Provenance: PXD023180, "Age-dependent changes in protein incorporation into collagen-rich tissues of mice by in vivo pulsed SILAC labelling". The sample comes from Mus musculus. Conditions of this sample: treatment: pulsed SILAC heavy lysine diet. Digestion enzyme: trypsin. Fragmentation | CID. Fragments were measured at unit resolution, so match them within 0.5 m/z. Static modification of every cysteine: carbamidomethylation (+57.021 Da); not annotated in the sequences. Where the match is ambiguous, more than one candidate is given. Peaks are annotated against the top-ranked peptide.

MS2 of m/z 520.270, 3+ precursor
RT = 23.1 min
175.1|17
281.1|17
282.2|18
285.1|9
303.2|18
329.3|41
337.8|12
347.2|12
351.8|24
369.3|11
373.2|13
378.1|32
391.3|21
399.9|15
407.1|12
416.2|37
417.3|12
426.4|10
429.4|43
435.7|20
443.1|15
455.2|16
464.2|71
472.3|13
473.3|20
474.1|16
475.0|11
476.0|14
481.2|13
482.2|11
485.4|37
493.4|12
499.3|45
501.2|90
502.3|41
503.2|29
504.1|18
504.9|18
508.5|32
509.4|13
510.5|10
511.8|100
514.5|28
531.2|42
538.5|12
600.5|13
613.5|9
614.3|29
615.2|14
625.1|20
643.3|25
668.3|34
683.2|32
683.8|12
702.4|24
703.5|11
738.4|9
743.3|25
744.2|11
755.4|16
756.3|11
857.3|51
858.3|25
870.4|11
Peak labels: 485.4 y4+; 614.3 y5+; 743.3 y6+; 857.3 y7+; 429.4 y7++; 347.2 b3+; 702.4 b7+; 351.8 b7++; 668.3 b12++; 514.5 prec-H2O+++; 615.2 y5+ isotope; 703.5 b7+ isotope; 744.2 y6+ isotope; 858.3 y7+ isotope
Best candidate: K(+6.02)VLGNPSNEEM(+15.99)NAK(+6.02) - 0.99
Mods: a heavy SILAC label on K1, oxidation on M11 and a heavy SILAC label on K14
Molecular formula: C51[13C]12H107N19O24S
Share of listed intensity explained: 25%
Bond coverage: 6 of 13
From protein: Myosin light chain 1/3, skeletal muscle isoform (Myl1, P05977)
Position in protein: 87-100
Observed mass: 1557.788 Da
Residues whose order the peaks leave open: K1-L3, G4-S7, M11-N12, A13-K14